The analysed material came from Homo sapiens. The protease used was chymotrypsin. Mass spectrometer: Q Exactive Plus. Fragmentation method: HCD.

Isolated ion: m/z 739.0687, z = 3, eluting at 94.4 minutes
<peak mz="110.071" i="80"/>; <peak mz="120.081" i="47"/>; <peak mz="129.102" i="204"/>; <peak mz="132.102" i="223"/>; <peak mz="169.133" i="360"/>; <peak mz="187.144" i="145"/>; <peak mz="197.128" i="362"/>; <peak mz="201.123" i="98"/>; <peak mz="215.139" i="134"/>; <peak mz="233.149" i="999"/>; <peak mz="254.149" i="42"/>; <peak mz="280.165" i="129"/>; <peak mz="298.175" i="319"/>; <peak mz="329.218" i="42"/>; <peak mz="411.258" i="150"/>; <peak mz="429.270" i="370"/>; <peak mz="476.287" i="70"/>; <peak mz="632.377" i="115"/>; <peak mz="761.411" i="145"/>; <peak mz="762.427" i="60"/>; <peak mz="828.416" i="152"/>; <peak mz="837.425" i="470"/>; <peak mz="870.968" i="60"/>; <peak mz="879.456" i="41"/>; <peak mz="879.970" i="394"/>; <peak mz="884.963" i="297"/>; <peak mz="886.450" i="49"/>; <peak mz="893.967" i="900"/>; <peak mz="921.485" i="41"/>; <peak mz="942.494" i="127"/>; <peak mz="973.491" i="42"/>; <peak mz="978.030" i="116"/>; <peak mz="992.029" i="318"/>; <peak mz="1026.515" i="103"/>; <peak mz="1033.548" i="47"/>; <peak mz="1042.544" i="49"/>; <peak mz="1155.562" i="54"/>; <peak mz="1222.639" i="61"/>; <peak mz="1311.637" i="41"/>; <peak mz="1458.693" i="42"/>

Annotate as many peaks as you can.
y1 +L 132.10
y2 +T 233.15
y4 +PV 429.27
b3 +KTV 329.22
b4 +F 476.29
b6 +GV 632.38
b7 +E 761.41
b9 +PD 973.49
b16++ 837.43
b17++ +I 893.97
b18++ +P 942.49
b19++ +V 992.03
b20++ +T 1042.54
y2-H2O 215.14
y4-H2O 411.26
b16-H2O++ 828.42
b17-H2O++ 884.96
b20-H2O++ 1033.55
int. PV-CO 169.13
int. PV 197.13
int. TV 201.12
int. SIP-H2O 280.17
int. SIP 298.18
F immonium 120.08

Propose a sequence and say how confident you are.
KTVFGVEPDLTREGGSIPVTL
Confidence: 99%

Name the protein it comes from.
Cytosolic non-specific dipeptidase (CNDP2, Q96KP4), residues 402 to 422.

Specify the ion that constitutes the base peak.
The ion y2 gives the peak at m/z 233.149; it corresponds to the last 2 residues (TL), charge 1+.

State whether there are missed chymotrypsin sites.
Count: 2. Location: after F4 and L10.

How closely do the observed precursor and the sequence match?
m/z (calc) = 739.0705; error = -2.4 ppm.